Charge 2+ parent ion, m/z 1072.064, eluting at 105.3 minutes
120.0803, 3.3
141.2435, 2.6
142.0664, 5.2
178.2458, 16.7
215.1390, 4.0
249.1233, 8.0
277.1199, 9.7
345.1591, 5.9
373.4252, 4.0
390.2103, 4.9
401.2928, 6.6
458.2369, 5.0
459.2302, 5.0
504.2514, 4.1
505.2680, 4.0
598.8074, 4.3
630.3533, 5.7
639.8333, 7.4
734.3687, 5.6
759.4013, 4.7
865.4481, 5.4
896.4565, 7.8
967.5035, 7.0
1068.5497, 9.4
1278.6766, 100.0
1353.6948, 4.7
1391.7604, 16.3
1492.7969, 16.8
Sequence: FELNFTLPITAHENDLIR - confident, 99%
Modifications: none; Chemical formula: C98H151N25O29; Share of listed intensity explained: 76%; Bonds covered: 11 of 17; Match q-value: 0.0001; Precursor neutral mass: 2142.113 Da; Order taken from the database: F1-E2, L3-N4, P8-I9, N14-D15, L16-R18
Marked peaks:
120.0803, 3.3 <imm. F>
141.2435, 2.6 <?>
142.0664, 5.2 <?>
178.2458, 16.7 <?>
215.1390, 4.0 <int(TL)>
249.1233, 8.0 <a2>
277.1199, 9.7 <b2>
345.1591, 5.9 <?>
373.4252, 4.0 <?>
390.2103, 4.9 <?>
401.2928, 6.6 <y3>
458.2369, 5.0 <?>
459.2302, 5.0 <?>
504.2514, 4.1 <b4>
505.2680, 4.0 <?>
598.8074, 4.3 <?>
630.3533, 5.7 <y5>
639.8333, 7.4 <y11^2>
734.3687, 5.6 <?>
759.4013, 4.7 <y6>
865.4481, 5.4 <b7>
896.4565, 7.8 <y7>
967.5035, 7.0 <y8>
1068.5497, 9.4 <y9>
1278.6766, 100.0 <y11>
1353.6948, 4.7 <?>
1391.7604, 16.3 <y12>
1492.7969, 16.8 <y13>

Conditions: Experimental condition: organism: Saccharomyces cerevisiae. The peptides come from proteins digested with trypsin. Precursor fragmentation: HCD.